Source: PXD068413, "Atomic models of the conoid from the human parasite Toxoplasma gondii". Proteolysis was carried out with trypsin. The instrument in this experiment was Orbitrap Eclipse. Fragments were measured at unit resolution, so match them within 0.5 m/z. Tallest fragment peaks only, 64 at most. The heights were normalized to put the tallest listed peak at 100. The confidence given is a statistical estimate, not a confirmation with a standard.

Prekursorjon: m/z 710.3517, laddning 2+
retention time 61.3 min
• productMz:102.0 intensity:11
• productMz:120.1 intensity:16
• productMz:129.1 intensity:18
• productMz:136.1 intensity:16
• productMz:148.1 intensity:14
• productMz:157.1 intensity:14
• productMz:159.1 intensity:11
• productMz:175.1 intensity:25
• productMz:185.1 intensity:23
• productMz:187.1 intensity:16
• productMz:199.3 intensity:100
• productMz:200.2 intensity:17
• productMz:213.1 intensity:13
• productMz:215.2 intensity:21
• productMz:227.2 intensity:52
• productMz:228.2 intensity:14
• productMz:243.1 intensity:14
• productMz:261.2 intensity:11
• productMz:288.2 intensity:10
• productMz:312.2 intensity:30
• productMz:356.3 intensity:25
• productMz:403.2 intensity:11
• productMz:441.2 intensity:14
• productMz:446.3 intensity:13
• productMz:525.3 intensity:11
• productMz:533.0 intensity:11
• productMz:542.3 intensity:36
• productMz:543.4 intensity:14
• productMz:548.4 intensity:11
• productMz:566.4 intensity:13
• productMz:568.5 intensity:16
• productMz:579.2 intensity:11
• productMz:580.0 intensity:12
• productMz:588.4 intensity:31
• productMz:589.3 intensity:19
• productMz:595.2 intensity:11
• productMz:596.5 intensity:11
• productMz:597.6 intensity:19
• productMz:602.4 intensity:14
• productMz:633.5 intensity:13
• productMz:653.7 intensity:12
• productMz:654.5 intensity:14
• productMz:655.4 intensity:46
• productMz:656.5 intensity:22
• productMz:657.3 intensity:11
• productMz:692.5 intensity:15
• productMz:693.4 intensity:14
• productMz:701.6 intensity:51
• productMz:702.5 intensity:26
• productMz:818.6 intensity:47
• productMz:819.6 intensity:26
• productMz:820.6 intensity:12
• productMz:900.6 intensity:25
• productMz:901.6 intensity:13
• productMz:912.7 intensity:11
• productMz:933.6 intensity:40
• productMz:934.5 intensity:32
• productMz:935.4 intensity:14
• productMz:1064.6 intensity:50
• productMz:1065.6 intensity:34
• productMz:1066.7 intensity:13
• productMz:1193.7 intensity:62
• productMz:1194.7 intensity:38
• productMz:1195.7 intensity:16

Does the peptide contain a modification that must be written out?
Modifications to report: none.

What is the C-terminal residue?
R, arginine.

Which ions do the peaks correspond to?
175.1 = y1, 312.2 = y2, 441.2 = y3, 542.3 = y4, 655.4 = y5, 818.6 = y6, 933.6 = y7, 1064.6 = y8, 533.0 = y8 2+, 1193.7 = y9, 597.6 = y9 2+, 227.2 = b2, 356.3 = b3, 602.4 = b5, 157.1 = y1-H2O, 525.3 = y4-NH3, 199.3 = a2, 701.6 = p-H2O 2+, 136.1 = Y immonium, 543.4 = y4 iso1, 656.5 = y5 iso1, 819.6 = y6 iso1, 1065.6 = y8 iso1, 1194.7 = y9 iso1

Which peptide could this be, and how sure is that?
#1 LLEMDYLTEHR: 0.99

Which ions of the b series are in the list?
b2, b3 and b5.

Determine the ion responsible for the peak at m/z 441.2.
m/z 441.2 is labelled y3, which refers to the last 3 residues (EHR), charge 1+.

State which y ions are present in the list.
y1, y2, y3, y4, y5, y6, y7, y8 and y9.